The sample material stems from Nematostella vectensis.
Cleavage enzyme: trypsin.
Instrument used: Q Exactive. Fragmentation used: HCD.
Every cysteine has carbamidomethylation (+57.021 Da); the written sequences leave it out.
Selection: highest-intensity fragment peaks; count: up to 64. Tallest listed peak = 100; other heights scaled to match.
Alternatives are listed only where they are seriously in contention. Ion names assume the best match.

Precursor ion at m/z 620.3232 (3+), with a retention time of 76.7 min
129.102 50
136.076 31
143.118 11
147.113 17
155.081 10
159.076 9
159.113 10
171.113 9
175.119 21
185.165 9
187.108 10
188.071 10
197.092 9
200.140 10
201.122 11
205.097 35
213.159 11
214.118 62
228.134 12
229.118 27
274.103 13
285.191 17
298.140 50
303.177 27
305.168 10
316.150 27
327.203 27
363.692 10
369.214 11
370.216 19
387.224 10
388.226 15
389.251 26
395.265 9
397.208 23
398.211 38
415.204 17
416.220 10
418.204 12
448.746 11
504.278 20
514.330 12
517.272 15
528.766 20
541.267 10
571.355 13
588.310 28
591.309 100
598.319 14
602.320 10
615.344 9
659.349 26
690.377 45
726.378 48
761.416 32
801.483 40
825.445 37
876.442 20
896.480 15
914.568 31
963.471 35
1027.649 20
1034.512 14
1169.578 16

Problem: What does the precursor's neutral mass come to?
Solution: Applying (m/z − 1.00728) × 3 yields 1857.948 Da.

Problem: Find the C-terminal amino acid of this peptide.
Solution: Arginine, symbol R.

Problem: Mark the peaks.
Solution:
- y1, 175.119
- ASD internal, 274.103
- b3, 285.191
- SDL-H2O internal, 298.140
- SDL internal, 316.150
- b7²⁺, 363.692
- y3, 389.251
- b9²⁺, 448.746
- y4, 504.278
- b11-NH3²⁺, 541.267
- y5, 591.309
- b6, 598.319
- y6, 690.377
- b7, 726.378
- y7, 761.416
- b8, 825.445
- y8, 876.442
- b9, 896.480
- y9, 963.471
- y10, 1034.512
- b12, 1169.578

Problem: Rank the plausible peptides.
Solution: {"KGVPSEQVASDAVSDLTR": 0.99}

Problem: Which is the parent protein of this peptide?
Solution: RNA 3'-terminal phosphate cyclase (NEMVEDRAFT_v1g106626, A7S6R8), residues 251 to 268.